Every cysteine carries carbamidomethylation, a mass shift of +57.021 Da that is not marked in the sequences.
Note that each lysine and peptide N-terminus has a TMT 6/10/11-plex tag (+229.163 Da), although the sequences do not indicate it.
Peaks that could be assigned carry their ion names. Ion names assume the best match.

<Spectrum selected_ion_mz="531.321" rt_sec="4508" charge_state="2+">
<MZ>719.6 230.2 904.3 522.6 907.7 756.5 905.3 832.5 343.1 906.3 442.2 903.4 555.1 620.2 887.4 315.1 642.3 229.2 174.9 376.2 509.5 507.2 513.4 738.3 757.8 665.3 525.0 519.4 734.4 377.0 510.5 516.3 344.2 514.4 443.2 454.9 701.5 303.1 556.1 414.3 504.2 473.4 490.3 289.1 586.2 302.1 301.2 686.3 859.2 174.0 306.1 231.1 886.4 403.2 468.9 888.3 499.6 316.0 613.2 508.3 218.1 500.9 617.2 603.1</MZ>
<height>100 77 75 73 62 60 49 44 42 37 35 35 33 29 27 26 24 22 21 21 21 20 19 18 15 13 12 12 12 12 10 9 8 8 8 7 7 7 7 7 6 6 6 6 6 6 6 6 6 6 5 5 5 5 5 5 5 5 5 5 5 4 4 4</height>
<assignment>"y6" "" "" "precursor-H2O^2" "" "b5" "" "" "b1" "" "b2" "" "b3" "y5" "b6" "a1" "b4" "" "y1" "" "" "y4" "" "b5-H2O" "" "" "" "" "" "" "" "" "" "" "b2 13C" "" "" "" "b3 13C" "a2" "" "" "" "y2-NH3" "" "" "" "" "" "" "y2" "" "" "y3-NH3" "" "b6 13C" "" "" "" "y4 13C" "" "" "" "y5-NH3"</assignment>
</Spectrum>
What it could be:
1. IVLSNMR: probable
Monoisotopic mass: 1060.6266 Da; Share of listed intensity explained: 45%; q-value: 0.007; Residues the ladder does not order: none

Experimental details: Species in the dataset: Homo sapiens and Mus musculus. Digestion protease: trypsin. Fragmentation mode: CID. The fragment scans are low resolution (about ±0.5 m/z).